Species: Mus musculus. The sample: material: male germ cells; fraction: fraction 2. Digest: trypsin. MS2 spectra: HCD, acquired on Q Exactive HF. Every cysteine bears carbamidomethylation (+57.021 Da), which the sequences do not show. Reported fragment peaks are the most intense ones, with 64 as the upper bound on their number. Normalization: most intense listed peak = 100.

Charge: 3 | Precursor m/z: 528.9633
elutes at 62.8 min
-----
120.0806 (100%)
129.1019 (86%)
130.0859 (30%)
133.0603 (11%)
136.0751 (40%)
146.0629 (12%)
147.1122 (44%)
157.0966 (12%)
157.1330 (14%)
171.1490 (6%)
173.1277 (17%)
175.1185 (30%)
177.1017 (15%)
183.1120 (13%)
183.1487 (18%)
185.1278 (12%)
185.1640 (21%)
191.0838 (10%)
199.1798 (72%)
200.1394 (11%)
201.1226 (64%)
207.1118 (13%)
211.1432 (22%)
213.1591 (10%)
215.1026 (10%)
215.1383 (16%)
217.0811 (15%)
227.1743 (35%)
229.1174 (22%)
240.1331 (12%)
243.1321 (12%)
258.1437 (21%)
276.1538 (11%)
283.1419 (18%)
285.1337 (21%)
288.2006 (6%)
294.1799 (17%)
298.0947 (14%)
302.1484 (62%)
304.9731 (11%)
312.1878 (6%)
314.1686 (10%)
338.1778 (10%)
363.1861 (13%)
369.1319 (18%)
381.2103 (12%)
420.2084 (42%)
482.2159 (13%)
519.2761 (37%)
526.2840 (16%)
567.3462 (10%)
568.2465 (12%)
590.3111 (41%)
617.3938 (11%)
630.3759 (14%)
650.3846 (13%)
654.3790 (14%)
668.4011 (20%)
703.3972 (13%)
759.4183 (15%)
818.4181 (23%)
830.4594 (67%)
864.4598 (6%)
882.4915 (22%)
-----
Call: DLKPLTVDLAVGSEK
How sure: confident, 99%
Modified residues: none; Chemical formula: C70H121N17O24; Calculated mass: 1583.8770 Da; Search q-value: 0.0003; Protein: Nik-related protein kinase (Nrk, Q9R0G8); Protein positions: 1288-1302; Measured neutral mass: 1583.868 Da
Labelled peaks: 147.1122 y1; 276.1538 y2; 363.1861 y3; 420.2084 y4; 519.2761 y5; 590.3111 y6; 703.3972 y7; 818.4181 y8; 229.1174 b2; 567.3462 b5; 668.4011 b6; 882.4915 b8; 129.1019 y1-18; 130.0859 y1-17; 258.1437 y2-18; 650.3846 b6-18; 201.1226 a2; 294.1799 internal PLT-18; 312.1878 internal PLT; 526.2840 internal PLTVD